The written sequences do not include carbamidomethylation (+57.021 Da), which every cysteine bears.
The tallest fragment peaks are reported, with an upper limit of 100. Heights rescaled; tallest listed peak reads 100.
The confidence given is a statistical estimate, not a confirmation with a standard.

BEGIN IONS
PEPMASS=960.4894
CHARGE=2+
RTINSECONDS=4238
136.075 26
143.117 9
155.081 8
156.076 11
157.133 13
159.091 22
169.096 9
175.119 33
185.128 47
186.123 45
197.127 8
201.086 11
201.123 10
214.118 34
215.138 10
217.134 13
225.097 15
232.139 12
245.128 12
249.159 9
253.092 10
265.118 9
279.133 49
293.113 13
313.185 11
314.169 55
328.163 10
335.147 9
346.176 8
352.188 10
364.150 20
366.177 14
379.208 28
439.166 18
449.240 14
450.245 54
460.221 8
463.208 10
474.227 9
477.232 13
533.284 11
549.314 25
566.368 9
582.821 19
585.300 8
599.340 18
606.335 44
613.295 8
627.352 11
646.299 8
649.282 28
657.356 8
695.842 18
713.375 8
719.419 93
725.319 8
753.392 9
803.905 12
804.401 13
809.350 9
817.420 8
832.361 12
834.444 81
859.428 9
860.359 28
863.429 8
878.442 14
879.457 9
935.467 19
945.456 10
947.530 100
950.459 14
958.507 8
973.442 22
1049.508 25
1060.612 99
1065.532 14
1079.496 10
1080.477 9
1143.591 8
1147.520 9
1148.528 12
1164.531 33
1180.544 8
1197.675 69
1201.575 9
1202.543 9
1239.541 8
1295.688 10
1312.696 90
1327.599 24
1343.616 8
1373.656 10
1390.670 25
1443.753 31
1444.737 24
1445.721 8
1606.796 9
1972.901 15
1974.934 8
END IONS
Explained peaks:
136.075 → Y immonium
157.133 → a2
175.119 → y1
185.128 → b2
201.086 → int AE
225.097 → int N[Deamidated]H-CO
253.092 → int N[Deamidated]H
265.118 → int EY-CO
293.113 → int EY
314.169 → b3
364.150 → int AEY
366.177 → int N[Deamidated]HL
379.208 → y3
449.240 → a4
450.245 → y4
477.232 → b4
549.314 → y5
599.340 → y11^2
606.335 → y6
713.375 → y13-H2O^2
719.419 → y7
803.905 → y14^2
804.401 → y14^2 iso1
817.420 → y8-NH3
832.361 → a7
834.444 → y8
859.428 → y15-H2O^2
860.359 → b7
947.530 → y9
973.442 → b8
1060.612 → y10
1197.675 → y11
1312.696 → y12
1606.796 → y14
Sequence: IAEYMN[Deamidated]HLIDIGVAGFR
How sure: secure
Mods: deamidation on N6 | Formula: C87H134N22O25S | Mass error: +1.6 ppm | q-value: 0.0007 | Observed mass: 1918.964 Da

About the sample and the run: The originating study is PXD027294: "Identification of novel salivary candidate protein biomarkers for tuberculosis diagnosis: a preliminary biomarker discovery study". Sample organism: Homo sapiens. Sample details: material: saliva. Digestion: trypsin. Instrument and fragmentation method: Q Exactive, HCD.